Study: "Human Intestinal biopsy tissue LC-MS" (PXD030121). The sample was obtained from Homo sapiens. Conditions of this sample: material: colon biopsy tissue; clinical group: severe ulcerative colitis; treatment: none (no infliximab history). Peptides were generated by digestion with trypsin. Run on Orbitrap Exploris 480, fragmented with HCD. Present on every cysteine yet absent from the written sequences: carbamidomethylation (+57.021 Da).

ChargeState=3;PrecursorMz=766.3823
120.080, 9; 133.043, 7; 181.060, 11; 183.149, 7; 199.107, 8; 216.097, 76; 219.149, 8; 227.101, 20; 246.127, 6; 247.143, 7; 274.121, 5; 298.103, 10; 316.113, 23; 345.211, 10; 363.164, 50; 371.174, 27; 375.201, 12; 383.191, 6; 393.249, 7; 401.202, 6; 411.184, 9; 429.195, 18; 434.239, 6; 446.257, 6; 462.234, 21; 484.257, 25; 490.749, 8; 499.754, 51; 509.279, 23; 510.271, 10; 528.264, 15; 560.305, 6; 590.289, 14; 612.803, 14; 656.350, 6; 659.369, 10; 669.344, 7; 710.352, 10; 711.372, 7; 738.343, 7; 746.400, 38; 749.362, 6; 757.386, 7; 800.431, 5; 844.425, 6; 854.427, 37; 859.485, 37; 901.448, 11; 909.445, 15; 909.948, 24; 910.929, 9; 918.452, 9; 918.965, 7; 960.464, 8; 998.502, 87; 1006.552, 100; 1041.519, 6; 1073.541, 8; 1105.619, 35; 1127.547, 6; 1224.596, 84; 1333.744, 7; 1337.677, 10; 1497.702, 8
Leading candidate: SQFVQPICLPEPGSTFPAGHK [0.99]
PTMs: only the fixed ones | Matched intensity: 65% | Cleavages seen: 13 of 20 | Protein match: Hepatocyte growth factor activator serine protease (HGFAC, Q04756) | Residues: 514-534 | Order taken from the database: S1-Q2, P6-I7, S14-T15, P17-K21
Annotation:
998.502,y10
1224.596,y12
216.097,b2
499.754,y10++
363.164,b3
854.427,y16++
371.174,int. PIC
484.257,int. PICL
909.948,y17-NH3++
509.279,y5
462.234,b4
227.101,int. PE
909.445,y17-H2O++
612.803,y12++
590.289,b5
375.201,int. QFV
901.448,y9
710.352,int. PICLPE
1337.677,y13
120.080,immonium F
918.452,y17++
219.149,int. FV-CO
1497.702,y14
960.464,b8
199.107,int. PE-CO
1073.541,b9
490.749,y10-H2O++
133.043,immonium C(cam)
247.143,int. FV
669.344,y13++
1041.519,y19++
749.362,y14++
434.239,a4
844.425,y8
656.350,y6
1127.547,y11
246.127,int. IC-CO
800.431,b7
274.121,int. IC